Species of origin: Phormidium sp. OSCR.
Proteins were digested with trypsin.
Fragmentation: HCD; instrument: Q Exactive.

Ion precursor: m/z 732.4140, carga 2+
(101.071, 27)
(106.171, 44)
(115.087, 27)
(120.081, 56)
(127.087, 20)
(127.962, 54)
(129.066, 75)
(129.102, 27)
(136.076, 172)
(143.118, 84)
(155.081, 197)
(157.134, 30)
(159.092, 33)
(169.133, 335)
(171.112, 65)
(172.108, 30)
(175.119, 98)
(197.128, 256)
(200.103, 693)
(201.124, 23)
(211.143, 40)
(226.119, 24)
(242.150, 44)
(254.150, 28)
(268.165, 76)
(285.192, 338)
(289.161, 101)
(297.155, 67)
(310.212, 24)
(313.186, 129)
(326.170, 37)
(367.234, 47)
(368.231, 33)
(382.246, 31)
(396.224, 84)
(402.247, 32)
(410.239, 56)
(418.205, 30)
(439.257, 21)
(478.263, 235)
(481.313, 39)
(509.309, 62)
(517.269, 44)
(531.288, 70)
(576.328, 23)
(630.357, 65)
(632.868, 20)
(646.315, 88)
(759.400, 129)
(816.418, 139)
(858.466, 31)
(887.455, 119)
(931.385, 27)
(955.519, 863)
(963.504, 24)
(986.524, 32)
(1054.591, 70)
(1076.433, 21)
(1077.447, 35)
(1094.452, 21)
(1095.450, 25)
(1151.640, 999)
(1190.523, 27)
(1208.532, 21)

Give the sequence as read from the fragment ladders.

The precursor has m/z 732.4140 and charge 2+, which gives a neutral mass of 1462.813 Da.

The y-ion series, read from the C-terminus, with a start of 19.018 (water plus a proton):
y1 175.119: +156.101 = R
y2 289.161: +114.042 = N
y3 418.205: +129.044 = E
y4 517.269: +99.064 = V
y5 630.357: +113.088 = L/I
y6 759.400: +129.043 = E
y7 858.466: +99.066 = V
y8 955.519: +97.053 = P
y9 1054.591: +99.072 = V
y10 1151.640: +97.049 = P
From the final y ion to the full peptide (MH+): 312.18 = a stretch of undetermined residues

b series | from N-terminus | start H+ (1.007):
b 129.066: +128.059 = a gap that may be Q, or A + G (this step gives no order)
b 200.103: +71.037 = A
b 313.186: +113.083 = L/I
b 410.239: +97.053 = P
b 509.309: +99.070 = V

Reading, N- to C-terminus: (128.059 Da)ALPVPVELVENR (unresolved stretches are given as masses). Mass does not tell L from I, so L stands for either.

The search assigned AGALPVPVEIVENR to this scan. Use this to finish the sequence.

The gap of 128.059 is AG, calculated 128.059.
The peptide's calculated mass is 1462.814 Da.

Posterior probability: 99%
Fragment assignments:
101.071 → a2
129.066 → b2
169.133 → internal PV-CO
172.108 → a3
175.119 → y1
197.128 → internal PV
200.103 → b3
211.143 → internal LP
242.150 → internal GAL
285.192 → a4
289.161 → y2
310.212 → internal LPV
313.186 → b4
326.170 → internal PVE
382.246 → a5
410.239 → b5
418.205 → y3
439.257 → internal PVEI
478.263 → y8++
481.313 → a6
509.309 → b6
517.269 → y4
576.328 → y10++
630.357 → y5
632.868 → y11++
759.400 → y6
858.466 → y7
955.519 → y8
1054.591 → y9
1151.640 → y10